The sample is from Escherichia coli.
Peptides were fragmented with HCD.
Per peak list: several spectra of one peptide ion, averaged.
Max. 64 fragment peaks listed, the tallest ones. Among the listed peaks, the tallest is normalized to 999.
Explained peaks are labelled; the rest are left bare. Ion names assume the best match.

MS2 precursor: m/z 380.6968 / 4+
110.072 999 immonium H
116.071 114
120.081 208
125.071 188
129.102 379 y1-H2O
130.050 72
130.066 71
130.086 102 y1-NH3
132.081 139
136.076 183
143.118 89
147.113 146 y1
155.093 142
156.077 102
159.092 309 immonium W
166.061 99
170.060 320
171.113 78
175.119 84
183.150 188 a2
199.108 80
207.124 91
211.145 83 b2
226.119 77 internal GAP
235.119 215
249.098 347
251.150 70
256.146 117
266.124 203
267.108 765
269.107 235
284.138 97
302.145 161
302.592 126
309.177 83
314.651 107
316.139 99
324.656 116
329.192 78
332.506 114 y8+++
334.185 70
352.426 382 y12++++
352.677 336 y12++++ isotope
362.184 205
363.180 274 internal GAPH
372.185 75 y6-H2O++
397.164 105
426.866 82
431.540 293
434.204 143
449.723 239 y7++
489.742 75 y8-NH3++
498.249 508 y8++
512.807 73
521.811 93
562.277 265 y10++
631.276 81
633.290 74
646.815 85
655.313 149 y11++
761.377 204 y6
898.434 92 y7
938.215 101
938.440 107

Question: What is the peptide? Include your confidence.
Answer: LPWGAPHEEERAK [99%]